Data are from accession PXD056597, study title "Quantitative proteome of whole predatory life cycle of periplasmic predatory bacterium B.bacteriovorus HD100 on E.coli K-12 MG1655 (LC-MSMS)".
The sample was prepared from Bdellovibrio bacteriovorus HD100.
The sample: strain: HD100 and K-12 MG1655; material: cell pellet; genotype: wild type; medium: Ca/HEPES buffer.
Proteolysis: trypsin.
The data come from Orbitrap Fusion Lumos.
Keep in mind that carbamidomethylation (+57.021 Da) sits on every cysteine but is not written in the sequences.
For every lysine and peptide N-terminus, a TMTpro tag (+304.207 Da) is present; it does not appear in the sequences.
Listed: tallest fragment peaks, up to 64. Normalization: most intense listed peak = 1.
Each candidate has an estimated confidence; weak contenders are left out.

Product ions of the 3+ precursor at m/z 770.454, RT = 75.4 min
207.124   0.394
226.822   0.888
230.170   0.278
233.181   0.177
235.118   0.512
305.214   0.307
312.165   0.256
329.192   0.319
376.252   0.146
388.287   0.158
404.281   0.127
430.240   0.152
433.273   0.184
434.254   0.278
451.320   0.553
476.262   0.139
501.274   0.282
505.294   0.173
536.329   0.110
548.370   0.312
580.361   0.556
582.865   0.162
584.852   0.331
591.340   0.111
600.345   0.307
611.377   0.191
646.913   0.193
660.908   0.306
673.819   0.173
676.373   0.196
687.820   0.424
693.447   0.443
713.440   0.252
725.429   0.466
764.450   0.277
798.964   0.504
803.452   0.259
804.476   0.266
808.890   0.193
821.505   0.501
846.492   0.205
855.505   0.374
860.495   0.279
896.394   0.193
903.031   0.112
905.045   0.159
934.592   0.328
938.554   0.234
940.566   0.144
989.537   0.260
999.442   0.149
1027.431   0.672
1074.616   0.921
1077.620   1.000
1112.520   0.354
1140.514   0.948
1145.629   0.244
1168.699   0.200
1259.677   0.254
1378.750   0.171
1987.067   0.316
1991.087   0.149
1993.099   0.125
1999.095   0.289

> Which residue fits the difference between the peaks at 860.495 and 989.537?
The two peaks differ by 129.042; this matches glutamate (E), residue mass 129.043.

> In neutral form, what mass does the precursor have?
Multiplying (m/z − 1.00728) by 3 gives a neutral mass of 2308.340 Da.

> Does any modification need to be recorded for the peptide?
No, none to report.

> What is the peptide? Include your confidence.
EALKNGVEFIVATPGR, probability 0.99

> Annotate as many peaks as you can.
- 798.964: b9++
- 725.429: b8++
- 855.505: b10++
- 329.192: y3
- 600.345: y6
- 305.214: intact tag
- 660.908: b7++
- 501.274: y5
- 860.495: y8
- 434.254: b1
- 764.450: parent-H2O+++
- 989.537: y9
- 312.165: y3-NH3
- 1259.677: y12
- 1145.629: y11
- 938.554: y15++
- 846.492: y13++
- 611.377: b6++
- 505.294: b2
- 582.865: b5++
- 905.045: b11++
- 430.240: y4
- 940.566: b12++
- 903.031: y14++